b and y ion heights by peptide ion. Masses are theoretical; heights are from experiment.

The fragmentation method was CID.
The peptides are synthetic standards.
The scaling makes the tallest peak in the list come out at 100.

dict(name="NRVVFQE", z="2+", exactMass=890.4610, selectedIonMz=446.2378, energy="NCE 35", mass=[148.060,271.151,276.119,308.682,370.220,372.711,389.216,423.187,469.288,522.256,616.357,621.324,744.415], rel_int=[24,13,30,3,8,52,3,76,100,6,44,13,79], annotation=["y1","b2","y2","b5++","b3","b6++","y6++","y3","b4","y4","b5","y5","b6"])

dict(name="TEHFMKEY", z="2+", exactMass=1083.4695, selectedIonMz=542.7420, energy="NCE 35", mass=[182.081,231.098,285.633,311.124,368.156,387.684,427.697,439.219,452.205,492.218,515.225,570.259,646.265,717.328,774.360,854.387,903.403], rel_int=[18,7,6,3,16,3,100,37,40,5,21,11,14,23,14,19,15], annotation=["y1","b2","y4++","y2","b3","b6++","y6++","y3","b7++","y7++","b4","y4","b5","y5","b6","y6","b7"])

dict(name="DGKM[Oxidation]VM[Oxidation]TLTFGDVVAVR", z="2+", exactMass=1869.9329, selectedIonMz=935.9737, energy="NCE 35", mass=[345.224,444.293,482.267,543.361,547.254,658.388,694.290,712.384,715.410,785.902,795.338,849.950,862.478,878.460,908.422,963.526,1009.469,1076.610,1156.538,1177.658,1213.559,1324.693,1328.586,1423.761,1526.723,1570.797,1696.828], rel_int=[9,4,4,35,13,9,9,4,39,9,4,17,35,100,26,52,4,26,9,26,9,22,22,17,9,9,9], annotation=["y3","y4","y9++","y5","b5","y6","b6","y13++","y7","y14++","b7","y15++","y8","y16++","b8","y9","b9","y10","b10","y11","b11","y12","b12","y13","b14","y14","b16"])

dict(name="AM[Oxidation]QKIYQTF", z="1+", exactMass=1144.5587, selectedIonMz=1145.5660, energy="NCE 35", mass=[347.138,475.233,558.256,588.317,671.340,751.381,799.435,879.439,927.493,980.487,1074.529], rel_int=[4,24,1,90,5,78,28,100,23,93,2], annotation=["b3","b4","y4","b5","y5","b6","y6","b7","y7","b8","y8"])

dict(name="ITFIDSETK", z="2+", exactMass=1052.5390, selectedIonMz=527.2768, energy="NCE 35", mass=[215.139,248.160,362.207,420.211,464.235,470.735,475.292,579.262,590.318,692.346,806.393,839.415,940.462], rel_int=[20,2,3,13,4,2,6,18,3,21,2,100,11], annotation=["b2","y2","b3","y7++","y4","y8++","b4","y5","b5","y6","b7","y7","y8"])

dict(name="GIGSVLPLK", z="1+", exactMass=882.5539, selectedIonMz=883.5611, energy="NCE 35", mass=[260.197,357.250,414.235,470.334,527.319,569.402,624.372,656.434,713.456,737.456], rel_int=[2,100,6,35,5,6,7,5,22,14], annotation=["y2","y3","b5","y4","b6","y5","b7","y6","y7","b8"])

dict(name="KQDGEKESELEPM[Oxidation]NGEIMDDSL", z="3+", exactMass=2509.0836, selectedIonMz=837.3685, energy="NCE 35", mass=[279.630,343.677,372.188,429.209,449.188,516.236,558.252,572.778,580.228,637.299,685.825,686.347,693.312,759.343,816.365,822.355,844.875,879.376,902.421,909.397,965.939,976.927,993.419,1031.464,1041.448,1069.959,1088.972,1127.472,1140.455,1146.486,1190.002,1191.502,1237.508,1273.591,1366.550], rel_int=[2,4,2,2,2,2,8,14,6,100,9,5,13,17,28,7,1,2,5,20,27,7,9,13,2,2,9,5,2,19,14,16,42,2,3], annotation=["b5++","b6++","b3","b4","y4","b9++","b5","b10++","y5","b11++","b12++","b6","y6","b13++","b14++","y7","b15++","y8","b8","b16++","b17++","y17++","y9","b9","y18++","y19++","b19++","y20++","y10","b20++","b21++","y21++","y11","b11","y12"])

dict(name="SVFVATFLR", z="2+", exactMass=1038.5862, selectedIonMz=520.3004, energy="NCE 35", mass=[175.119,187.108,288.203,334.176,427.250,433.245,435.271,476.784,504.282,536.319,605.329,607.356,706.425,752.398,853.493,865.482], rel_int=[4,24,10,29,84,34,21,4,25,43,12,79,36,3,100,5], annotation=["y1","b2","y2","b3","y7++","b4","y3","y8++","b5","y4","b6","y5","y6","b7","y7","b8"])

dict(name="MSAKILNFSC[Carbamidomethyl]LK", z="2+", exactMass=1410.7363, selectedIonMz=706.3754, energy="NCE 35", mass=[219.080,260.197,290.117,379.715,384.689,418.212,420.228,496.765,497.773,507.260,531.296,561.821,576.781,597.339,633.323,640.855,644.380,654.328,758.423,768.371,881.455,905.491,992.523,994.539,1122.634,1152.554,1193.671,1265.638,1280.703], rel_int=[2,9,4,2,1,14,8,1,3,17,38,26,6,32,2,11,24,20,7,45,100,8,5,73,7,6,4,9,2], annotation=["b2","y2","b3","b7++","y6++","b4","y3","b9++","y8++","y4","b5","y9++","b10++","y10++","b11++","y11++","b6","y5","b7","y6","y7","b8","b9","y8","y9","b10","y10","b11","y11"])